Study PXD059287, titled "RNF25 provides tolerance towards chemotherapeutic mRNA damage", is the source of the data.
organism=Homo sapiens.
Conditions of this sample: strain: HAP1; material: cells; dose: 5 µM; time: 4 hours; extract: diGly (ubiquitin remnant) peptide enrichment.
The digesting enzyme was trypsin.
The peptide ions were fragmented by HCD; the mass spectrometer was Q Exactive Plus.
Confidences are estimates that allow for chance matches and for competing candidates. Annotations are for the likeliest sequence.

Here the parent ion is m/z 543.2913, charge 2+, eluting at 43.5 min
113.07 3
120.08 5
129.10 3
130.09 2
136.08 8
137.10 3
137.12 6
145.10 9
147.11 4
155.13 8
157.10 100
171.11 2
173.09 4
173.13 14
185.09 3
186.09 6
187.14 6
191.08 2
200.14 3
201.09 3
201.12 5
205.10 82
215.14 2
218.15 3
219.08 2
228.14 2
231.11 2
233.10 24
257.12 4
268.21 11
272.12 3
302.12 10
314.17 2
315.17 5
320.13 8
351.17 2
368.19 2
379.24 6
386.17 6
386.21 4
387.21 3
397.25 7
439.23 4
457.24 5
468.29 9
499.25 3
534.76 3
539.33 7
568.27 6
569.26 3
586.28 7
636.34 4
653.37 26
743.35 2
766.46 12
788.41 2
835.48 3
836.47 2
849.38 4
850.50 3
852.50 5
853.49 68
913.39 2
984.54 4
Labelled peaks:
ion	m/z
y1-H2O	137.12
y1	155.13
internal AE-CO	173.09
internal SI-CO	173.13
internal NA	186.09
internal MS-CO	191.08
internal IN-CO	200.14
internal AE	201.09
internal SI	201.12
a2	205.10
internal MS	219.08
internal IN	228.14
b2	233.10
internal NAA	257.12
y2	268.21
internal AAE	272.12
b3-H2O	302.12
internal AEL	314.17
internal SIN	315.17
b3	320.13
y3-H2O	379.24
internal NAAE	386.17
y3	397.25
y4	468.29
y5	539.33
y6-NH3	636.34
y6	653.37
y7	766.46
y8-H2O	835.48
y8-NH3	836.47
y8	853.49
y9	984.54
Leading candidate: TMSINAAELK[Label:13C(6)15N(2)]
Match confidence: very strong, 99%
Mods: a heavy SILAC label on K10
Error: +0.2 ppm
Cleavages seen: 9 of 9
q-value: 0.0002
From protein: Protein virilizer homolog (VIRMA, Q69YN4)
Location: 1430-1439
Taxon: Homo sapiens